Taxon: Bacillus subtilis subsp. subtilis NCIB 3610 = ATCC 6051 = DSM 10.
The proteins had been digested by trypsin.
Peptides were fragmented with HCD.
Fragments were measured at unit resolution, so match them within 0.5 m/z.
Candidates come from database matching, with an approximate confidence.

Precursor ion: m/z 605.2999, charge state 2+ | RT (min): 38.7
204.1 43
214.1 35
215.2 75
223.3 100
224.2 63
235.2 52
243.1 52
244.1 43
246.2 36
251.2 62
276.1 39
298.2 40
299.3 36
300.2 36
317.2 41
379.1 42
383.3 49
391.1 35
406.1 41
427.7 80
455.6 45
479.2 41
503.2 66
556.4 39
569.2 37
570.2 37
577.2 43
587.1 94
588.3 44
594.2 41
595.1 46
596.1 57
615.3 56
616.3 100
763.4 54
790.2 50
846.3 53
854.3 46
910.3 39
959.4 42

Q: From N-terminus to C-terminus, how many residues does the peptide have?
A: Its length is 10 residues.

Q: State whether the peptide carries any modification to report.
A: Modified: yes (oxidation on M5).

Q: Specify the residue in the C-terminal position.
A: Arginine (R).

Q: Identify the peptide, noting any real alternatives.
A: {"GIEFM[Oxidation]LEQAR": "very strong, 98%"}

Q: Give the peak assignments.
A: {"246.2": "y2", "503.2": "y4", "616.3": "y5", "763.4": "y6", "910.3": "y7", "300.2": "b3", "594.2": "b5", "596.1": "parent-H2O++"}

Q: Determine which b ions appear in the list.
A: b3 and b5.